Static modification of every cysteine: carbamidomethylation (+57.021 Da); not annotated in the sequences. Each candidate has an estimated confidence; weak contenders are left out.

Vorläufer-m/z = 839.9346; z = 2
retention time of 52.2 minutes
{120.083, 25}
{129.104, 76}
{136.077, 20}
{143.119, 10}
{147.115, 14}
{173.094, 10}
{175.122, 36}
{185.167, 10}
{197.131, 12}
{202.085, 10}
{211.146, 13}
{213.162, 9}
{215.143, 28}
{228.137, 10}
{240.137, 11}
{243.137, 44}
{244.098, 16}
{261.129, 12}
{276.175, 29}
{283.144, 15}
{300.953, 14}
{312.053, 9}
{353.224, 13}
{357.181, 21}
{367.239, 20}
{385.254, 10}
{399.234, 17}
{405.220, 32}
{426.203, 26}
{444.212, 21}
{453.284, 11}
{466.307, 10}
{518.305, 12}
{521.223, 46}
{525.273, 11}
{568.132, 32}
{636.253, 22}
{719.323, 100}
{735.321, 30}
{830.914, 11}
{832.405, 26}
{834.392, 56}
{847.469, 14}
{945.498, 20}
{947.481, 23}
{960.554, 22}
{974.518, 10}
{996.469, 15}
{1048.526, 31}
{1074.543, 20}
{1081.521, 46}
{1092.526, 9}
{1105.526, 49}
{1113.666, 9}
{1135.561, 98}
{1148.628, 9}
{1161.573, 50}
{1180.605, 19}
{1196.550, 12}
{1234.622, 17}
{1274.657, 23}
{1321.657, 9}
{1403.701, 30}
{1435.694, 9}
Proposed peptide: FKEISELIPNMSDR
ID confidence: 90%
Other candidates: none close
Mods: none | Formula: C73H119N19O24S | Explained intensity: 29% | Source protein: Transcriptional regulator (arxR, A0A1D2LTY7) | Residues: 38-51 | Taxon: Brochothrix thermosphacta | Observed mass: 1677.855 Da | Order taken from the database: F1-K2, P9-D13
Peak assignments: 719.323 y6+, 1161.573 y10+, 175.122 y1+, 405.220 b3+, 1403.701 y12+, 276.175 b2+, 832.405 y7+, 120.083 imm(F), 1274.657 y11+, 960.554 b8+, 945.498 y8+, 1074.543 y9+, 847.469 b7+, 518.305 b4+

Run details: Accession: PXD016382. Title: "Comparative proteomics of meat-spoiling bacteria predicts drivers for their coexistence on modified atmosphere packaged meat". Recorded for this sample: material: bacterial cells; medium: meat simulation medium; time: exponential growth phase. Digestion of the proteins employed trypsin. For these measurements the instrument was Q Exactive HF-X and fragmentation was done by HCD.